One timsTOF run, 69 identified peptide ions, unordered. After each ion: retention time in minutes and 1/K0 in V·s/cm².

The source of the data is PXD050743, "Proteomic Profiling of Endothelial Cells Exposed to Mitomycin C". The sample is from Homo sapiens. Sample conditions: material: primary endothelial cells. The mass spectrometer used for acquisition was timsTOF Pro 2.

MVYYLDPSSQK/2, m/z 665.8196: 27.8 min, 1/K0 0.964
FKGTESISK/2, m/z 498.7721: 8.4 min, 1/K0 0.836
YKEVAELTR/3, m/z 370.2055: 13.1 min, 1/K0 0.768
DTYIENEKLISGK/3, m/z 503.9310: 23.0 min, 1/K0 0.798
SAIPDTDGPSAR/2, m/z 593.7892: 12.9 min, 1/K0 0.882
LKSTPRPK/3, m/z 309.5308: 5.4 min, 1/K0 0.692
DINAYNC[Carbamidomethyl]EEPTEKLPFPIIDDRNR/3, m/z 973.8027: 47.1 min, 1/K0 1.006
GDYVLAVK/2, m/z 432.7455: 22.6 min, 1/K0 0.794
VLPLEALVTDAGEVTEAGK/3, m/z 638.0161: 60.9 min, 1/K0 0.892
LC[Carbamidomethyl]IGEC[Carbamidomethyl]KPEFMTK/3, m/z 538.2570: 28.9 min, 1/K0 0.844
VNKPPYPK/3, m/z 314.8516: 8.7 min, 1/K0 0.685
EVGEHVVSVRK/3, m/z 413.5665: 9.1 min, 1/K0 0.714
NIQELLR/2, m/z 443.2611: 28.3 min, 1/K0 0.797
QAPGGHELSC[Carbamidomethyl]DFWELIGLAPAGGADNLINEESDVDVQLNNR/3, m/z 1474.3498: 61.6 min, 1/K0 1.247
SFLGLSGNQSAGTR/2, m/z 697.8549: 38.1 min, 1/K0 1.006
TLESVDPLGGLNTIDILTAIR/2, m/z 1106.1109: 62.7 min, 1/K0 1.260
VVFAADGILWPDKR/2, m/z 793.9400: 48.3 min, 1/K0 1.104
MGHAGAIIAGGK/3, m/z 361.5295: 11.7 min, 1/K0 0.711
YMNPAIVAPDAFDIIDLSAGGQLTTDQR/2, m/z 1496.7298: 61.7 min, 1/K0 1.444
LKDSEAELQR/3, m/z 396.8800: 9.0 min, 1/K0 0.754
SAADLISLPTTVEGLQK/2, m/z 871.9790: 52.3 min, 1/K0 1.108
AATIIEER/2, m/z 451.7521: 14.1 min, 1/K0 0.807
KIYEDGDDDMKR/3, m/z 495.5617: 8.2 min, 1/K0 0.802
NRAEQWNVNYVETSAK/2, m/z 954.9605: 23.5 min, 1/K0 1.135
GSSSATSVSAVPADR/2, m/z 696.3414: 12.3 min, 1/K0 0.966
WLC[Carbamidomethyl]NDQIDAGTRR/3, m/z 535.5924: 19.7 min, 1/K0 0.837
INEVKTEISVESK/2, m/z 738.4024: 16.7 min, 1/K0 1.004
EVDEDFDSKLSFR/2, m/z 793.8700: 31.2 min, 1/K0 1.047
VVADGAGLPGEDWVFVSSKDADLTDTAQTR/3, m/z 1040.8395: 51.7 min, 1/K0 1.134
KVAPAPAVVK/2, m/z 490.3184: 10.9 min, 1/K0 0.831
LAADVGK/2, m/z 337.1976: 8.6 min, 1/K0 0.714
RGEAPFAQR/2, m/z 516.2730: 9.6 min, 1/K0 0.854
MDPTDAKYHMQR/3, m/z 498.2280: 11.0 min, 1/K0 0.790
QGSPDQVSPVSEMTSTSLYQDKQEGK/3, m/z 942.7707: 31.8 min, 1/K0 0.993
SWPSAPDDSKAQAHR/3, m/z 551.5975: 11.4 min, 1/K0 0.830
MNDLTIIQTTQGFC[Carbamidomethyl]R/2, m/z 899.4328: 43.7 min, 1/K0 1.108
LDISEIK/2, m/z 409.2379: 19.6 min, 1/K0 0.780
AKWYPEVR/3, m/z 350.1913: 18.2 min, 1/K0 0.702
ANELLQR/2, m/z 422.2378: 13.1 min, 1/K0 0.771
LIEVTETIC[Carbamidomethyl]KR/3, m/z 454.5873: 23.8 min, 1/K0 0.767
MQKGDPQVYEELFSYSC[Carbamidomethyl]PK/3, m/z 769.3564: 43.5 min, 1/K0 0.931
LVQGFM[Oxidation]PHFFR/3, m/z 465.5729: 38.1 min, 1/K0 0.796
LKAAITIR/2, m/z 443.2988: 17.7 min, 1/K0 0.829
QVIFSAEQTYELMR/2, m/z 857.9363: 47.7 min, 1/K0 1.095
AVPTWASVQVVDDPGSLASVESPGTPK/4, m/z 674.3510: 46.0 min, 1/K0 0.909
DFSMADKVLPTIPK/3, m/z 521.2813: 46.6 min, 1/K0 0.808
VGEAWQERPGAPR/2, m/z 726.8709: 14.6 min, 1/K0 0.997
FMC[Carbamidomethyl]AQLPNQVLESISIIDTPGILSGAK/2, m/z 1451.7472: 62.8 min, 1/K0 1.450
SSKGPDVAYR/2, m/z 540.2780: 8.6 min, 1/K0 0.863
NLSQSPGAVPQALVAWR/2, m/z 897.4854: 47.9 min, 1/K0 1.109
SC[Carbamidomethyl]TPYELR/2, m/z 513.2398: 16.1 min, 1/K0 0.867
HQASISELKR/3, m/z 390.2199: 8.8 min, 1/K0 0.735
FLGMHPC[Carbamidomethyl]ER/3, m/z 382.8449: 17.8 min, 1/K0 0.767
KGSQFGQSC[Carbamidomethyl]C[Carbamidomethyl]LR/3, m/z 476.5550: 11.0 min, 1/K0 0.749
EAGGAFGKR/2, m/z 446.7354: 6.6 min, 1/K0 0.786
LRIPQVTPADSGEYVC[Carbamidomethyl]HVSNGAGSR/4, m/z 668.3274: 32.2 min, 1/K0 0.907
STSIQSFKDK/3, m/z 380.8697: 10.6 min, 1/K0 0.715
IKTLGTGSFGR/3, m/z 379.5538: 17.3 min, 1/K0 0.732
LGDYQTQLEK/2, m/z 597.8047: 16.8 min, 1/K0 0.914
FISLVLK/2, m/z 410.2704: 37.2 min, 1/K0 0.769
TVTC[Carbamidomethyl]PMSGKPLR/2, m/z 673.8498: 14.6 min, 1/K0 0.958
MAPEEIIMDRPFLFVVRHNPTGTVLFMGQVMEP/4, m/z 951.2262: 61.5 min, 1/K0 0.920
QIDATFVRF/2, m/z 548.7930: 43.9 min, 1/K0 0.866
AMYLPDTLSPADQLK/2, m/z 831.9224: 45.8 min, 1/K0 1.084
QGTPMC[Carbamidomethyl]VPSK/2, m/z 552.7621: 13.5 min, 1/K0 0.870
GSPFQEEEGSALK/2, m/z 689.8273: 22.0 min, 1/K0 0.954
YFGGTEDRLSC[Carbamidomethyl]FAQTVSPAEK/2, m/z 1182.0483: 38.3 min, 1/K0 1.263
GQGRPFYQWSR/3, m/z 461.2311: 22.1 min, 1/K0 0.760
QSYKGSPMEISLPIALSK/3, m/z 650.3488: 50.5 min, 1/K0 0.867